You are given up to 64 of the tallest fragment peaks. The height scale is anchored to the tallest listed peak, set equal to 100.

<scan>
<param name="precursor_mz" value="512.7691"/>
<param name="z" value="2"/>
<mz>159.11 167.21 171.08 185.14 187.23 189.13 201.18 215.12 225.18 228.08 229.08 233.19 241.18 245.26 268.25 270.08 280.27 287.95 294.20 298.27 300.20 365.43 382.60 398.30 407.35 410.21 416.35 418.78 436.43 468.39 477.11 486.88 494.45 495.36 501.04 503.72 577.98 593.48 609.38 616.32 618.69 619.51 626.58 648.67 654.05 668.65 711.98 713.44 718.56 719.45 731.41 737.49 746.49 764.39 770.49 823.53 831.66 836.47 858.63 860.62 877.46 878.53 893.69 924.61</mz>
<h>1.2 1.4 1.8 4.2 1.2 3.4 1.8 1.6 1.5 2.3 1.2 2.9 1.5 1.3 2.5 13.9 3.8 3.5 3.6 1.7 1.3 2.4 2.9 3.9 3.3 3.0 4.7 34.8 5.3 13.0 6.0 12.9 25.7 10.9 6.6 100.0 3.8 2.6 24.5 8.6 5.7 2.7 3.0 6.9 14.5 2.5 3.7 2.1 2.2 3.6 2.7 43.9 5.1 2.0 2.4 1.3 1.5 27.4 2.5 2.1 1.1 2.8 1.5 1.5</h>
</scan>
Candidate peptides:
  STVQSDIFK (confidence 99%)
Modifications: none
Precursor error: -0.0 ppm
Share of listed intensity explained: 58%
Backbone bonds with an ion: 6 of 8
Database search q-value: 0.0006
Protein: Uncharacterized protein (NWMN_2486, A0A0H3KAK2)
Species: Staphylococcus aureus
Precursor neutral mass: 1023.524 Da
Peaks accounted for: b2 189.13, b3-H2O 270.08, y2 294.20, b4-H2O 398.30, y3 407.35, b4 416.35, y7^2 418.78, precursor-H2O^2 503.72, y5 609.38, b7-H2O 713.44, y6-H2O 719.45, b7 731.41, y6 737.49, y7 836.47, b8-H2O 860.62, b8 878.53

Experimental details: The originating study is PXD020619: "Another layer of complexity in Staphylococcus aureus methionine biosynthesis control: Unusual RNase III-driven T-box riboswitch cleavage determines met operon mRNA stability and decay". Biological source: Staphylococcus aureus subsp. aureus str. Newman. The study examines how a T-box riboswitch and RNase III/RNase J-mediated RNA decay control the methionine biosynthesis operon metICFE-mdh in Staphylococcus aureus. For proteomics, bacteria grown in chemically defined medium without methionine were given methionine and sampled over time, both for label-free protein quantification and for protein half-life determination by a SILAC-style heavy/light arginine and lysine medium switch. Recorded for this sample: strain: Newman; material: cells; medium: chemically defined medium without methionine; treatment: methionine addition after methionine deprivation; dose: 10 mM methionine. The proteins had been digested by trypsin. Fragment m/z values are accurate only to about 0.5.